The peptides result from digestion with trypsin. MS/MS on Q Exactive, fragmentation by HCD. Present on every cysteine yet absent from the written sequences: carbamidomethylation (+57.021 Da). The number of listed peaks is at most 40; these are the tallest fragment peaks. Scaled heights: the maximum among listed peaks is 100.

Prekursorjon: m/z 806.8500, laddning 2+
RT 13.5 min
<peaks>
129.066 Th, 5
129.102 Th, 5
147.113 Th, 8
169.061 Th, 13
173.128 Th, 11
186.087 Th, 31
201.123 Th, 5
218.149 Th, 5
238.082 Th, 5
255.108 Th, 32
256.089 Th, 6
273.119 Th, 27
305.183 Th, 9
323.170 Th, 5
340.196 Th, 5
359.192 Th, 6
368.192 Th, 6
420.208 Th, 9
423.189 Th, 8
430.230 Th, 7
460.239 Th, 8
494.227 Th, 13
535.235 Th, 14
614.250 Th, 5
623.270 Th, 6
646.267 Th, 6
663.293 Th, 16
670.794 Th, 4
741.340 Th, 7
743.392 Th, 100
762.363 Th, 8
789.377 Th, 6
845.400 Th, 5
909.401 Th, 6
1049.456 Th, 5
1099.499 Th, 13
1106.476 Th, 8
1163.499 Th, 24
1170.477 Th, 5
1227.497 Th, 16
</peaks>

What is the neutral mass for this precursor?
Taking the proton mass 1.00728 off the m/z and then multiplying by 2 gives 1611.685 Da.

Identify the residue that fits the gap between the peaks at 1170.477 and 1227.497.
The interval measures 57.020 and matches glycine (G), residue mass 57.021.

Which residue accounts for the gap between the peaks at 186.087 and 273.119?
The step is 87.032; serine (S) has residue mass 87.032 and matches it.

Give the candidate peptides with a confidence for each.
- GQSLGGGM[Oxidation]M[Oxidation]VQDDSAK | confident, 99%

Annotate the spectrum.
y1-H2O at 129.10, y1 at 147.11, b2-NH3 at 169.06, b2 at 186.09, y2-NH3 at 201.12, y2 at 218.15, b3-H2O at 255.11, b3 at 273.12, y3 at 305.18, b4-H2O at 368.19, y4 at 420.21, y5 at 535.24, y12++ at 614.25, y6-NH3 at 646.27, y6 at 663.29, y13++ at 670.79, y7 at 762.36, y8-CH4SO at 845.40, y8 at 909.40, y10-CH4SO at 1049.46, y11-CH4SO at 1106.48, y12-CH4SO at 1163.50, y11 at 1170.48, y12 at 1227.50

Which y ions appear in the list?
y1, y2, y3, y4, y5, y6, y7, y8, y11, y12 and y13.